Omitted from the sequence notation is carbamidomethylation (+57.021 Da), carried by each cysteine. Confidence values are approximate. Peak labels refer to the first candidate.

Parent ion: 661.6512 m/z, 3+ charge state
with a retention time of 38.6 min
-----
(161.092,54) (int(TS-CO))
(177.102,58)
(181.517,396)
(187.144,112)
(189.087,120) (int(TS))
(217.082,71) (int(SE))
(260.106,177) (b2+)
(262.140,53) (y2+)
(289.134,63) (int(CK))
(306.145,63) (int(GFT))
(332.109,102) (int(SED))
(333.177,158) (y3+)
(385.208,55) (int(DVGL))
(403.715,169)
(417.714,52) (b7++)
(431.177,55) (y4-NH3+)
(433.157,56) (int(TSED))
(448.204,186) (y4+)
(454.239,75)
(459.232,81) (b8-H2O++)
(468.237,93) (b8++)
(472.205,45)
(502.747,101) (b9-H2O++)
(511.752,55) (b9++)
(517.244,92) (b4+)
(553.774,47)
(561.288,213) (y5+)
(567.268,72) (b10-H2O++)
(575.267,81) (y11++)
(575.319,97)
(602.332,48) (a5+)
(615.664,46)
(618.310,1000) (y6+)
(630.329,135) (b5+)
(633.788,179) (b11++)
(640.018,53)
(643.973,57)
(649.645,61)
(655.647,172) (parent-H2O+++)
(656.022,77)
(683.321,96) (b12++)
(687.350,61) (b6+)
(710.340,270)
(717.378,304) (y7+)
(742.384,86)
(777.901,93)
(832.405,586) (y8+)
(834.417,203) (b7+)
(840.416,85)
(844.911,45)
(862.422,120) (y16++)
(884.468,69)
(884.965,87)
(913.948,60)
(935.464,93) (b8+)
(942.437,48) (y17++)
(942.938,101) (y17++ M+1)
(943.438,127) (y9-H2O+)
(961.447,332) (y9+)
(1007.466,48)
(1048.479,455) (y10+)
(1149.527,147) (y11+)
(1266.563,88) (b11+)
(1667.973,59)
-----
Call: VCKEIGFTSEDVGLDADK
Match confidence: confident, 99%
PTMs: only the fixed ones
Chemical formula: C84H135N21O32S
Mass error: +0.8 ppm
Explained intensity: 74%
Bond coverage: 15 of 17
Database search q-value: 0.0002
From protein: S-adenosylmethionine synthase (METM, A8HYU5)
Organism: Chlamydomonas reinhardtii

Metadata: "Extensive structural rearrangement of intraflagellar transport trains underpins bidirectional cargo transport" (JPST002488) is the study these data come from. The sample under study is from Chlamydomonas reinhardtii. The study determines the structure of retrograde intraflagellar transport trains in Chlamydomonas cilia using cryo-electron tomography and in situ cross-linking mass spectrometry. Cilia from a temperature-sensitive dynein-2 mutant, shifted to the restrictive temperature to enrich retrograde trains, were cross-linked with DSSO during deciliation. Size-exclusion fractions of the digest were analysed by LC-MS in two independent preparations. The sample: strain: CC-4422 (dhc1b-3, mt+); genotype: dhc1b-3 temperature-sensitive dynein-2 heavy chain mutant; material: cilia; treatment: 34 °C for 10 hours, in situ DSSO cross-linking; medium: Tris-acetate-phosphate (TAP); extract: DSSO cross-linked peptides, size exclusion chromatography fraction; fraction: SEC C4. Peptides were produced with trypsin as the protease. Measured on Orbitrap Eclipse.